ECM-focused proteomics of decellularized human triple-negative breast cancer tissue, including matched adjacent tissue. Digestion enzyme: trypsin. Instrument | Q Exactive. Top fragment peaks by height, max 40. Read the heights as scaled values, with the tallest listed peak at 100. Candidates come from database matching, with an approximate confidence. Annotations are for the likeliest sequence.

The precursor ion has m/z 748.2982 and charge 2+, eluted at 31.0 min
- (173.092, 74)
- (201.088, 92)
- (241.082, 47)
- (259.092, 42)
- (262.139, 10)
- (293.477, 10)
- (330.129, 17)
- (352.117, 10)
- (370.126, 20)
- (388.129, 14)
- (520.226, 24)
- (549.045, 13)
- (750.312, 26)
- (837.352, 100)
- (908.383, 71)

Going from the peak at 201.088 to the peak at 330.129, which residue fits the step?
Observed difference: 129.041. Matching residue: glutamate (E). Residue mass: 129.043.

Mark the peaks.
ion	m/z
y2 +DK	262.14
y4 +EE	520.23
y6 +TE	750.31
y7 +S	837.35
y8 +A	908.38
b2 +AE	201.09
b3 +E	330.13
a2	173.09
EE-18 internal	241.08
EE internal	259.09

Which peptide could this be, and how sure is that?
AEEEEASTEEEDK (prob. 0.99)

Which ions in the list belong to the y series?
y2, y4, y6, y7 and y8.

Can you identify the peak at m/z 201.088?
m/z 201.088 is b2: the first 2 residues (AE), charge 1+.